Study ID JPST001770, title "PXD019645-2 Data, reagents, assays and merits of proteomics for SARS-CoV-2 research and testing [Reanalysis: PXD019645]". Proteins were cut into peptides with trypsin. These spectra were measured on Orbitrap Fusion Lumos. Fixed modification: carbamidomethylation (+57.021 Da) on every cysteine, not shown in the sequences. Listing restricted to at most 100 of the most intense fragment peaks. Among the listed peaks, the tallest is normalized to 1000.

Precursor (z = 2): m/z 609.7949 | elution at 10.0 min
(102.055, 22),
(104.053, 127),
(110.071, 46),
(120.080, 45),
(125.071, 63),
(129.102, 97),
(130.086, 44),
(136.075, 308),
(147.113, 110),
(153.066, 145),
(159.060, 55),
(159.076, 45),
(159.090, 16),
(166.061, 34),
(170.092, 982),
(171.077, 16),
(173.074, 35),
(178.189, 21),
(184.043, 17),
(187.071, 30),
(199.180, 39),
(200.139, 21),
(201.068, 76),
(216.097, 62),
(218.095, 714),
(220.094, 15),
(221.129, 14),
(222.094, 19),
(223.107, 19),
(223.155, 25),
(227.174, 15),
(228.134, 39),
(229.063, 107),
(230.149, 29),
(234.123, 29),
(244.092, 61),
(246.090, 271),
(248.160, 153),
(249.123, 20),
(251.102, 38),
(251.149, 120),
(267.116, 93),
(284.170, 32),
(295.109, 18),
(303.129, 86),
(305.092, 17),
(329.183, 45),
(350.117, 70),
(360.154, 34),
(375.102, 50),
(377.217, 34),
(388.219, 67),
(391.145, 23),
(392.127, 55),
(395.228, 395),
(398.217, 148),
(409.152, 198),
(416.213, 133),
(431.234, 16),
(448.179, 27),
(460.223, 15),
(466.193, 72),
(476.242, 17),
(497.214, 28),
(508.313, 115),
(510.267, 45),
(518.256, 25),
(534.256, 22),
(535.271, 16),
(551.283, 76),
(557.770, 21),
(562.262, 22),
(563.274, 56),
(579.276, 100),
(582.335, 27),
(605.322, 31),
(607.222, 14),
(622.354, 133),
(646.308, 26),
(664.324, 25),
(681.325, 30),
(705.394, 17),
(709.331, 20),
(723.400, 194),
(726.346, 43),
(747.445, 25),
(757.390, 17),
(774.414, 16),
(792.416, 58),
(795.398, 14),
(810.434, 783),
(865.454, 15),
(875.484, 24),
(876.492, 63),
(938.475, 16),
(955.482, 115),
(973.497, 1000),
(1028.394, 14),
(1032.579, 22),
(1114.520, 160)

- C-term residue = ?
  K, lysine.

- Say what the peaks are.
  147.113,y1
248.160,y2
395.228,y3
508.313,y4
622.354,y5
723.400,y6
810.434,y7
973.497,y8
246.090,b2
409.152,b3
129.102,y1-H2O
130.086,y1-NH3
230.149,y2-H2O
377.217,y3-H2O
605.322,y5-NH3
705.394,y6-H2O
792.416,y7-H2O
955.482,y8-H2O
229.063,b2-NH3
391.145,b3-H2O
392.127,b3-NH3
218.095,a2
200.139,int. NI-CO
216.097,int. TN
221.129,int. FT-CO
223.107,int. YS-CO
228.134,int. NI
249.123,int. FT
251.102,int. YS
267.116,int. MY-CO
295.109,int. MY
303.129,int. STN
329.183,int. TNI
416.213,int. STNI
466.193,int. YSTN
104.053,imm(M)
120.080,imm(F)
136.075,imm(Y)

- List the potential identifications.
  NMYSTNIFTK
Probability correct: 0.99

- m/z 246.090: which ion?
  m/z 246.090 represents b2, namely the first 2 residues (NM), charge 1+.

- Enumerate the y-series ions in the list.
  y1, y2, y3, y4, y5, y6, y7 and y8.

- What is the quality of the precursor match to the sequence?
  Expected m/z 609.7948; deviation +0.2 ppm.

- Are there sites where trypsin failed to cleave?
  No site was missed.